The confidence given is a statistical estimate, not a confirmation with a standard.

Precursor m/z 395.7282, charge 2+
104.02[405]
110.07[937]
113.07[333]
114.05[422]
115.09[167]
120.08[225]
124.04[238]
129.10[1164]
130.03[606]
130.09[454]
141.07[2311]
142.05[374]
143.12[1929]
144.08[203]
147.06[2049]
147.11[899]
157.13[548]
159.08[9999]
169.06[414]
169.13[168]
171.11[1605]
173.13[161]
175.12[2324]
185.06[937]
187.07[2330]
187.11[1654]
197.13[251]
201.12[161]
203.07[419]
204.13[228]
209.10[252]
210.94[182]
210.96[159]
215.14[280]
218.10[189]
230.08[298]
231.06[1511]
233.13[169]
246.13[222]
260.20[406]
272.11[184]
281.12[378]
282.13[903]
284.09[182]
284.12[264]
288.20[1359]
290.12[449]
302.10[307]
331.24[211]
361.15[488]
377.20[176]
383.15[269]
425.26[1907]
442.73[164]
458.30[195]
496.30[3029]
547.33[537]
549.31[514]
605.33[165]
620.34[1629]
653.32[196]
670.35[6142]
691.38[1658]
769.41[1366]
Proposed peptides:
  VAASMALK (99%)
PTMs: none | Theoretical neutral mass: 789.4419 Da | Error: -0.0 ppm | Explained intensity: 17% | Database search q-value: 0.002 | Source protein: Elongation factor G (fusA, P80868) | Protein positions: 582-589 | Species: Bacillus subtilis | Neutral mass: 789.442 Da | Residues whose order the peaks leave open: S4-M5
What each peak is: 129.10 [y1-H2O+]; 130.09 [y1-NH3+]; 143.12 [a2+]; 147.11 [y1+]; 171.11 [b2+]; 260.20 [y2+]; 331.24 [y3+]; 549.31 [y5+]; 620.34 [y6+]; 691.38 [y7+]

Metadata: The sample was obtained from Bacillus subtilis subsp. subtilis str. 168. Sample conditions: strain: 168. enzyme=trypsin. The instrument in this experiment was Q Exactive.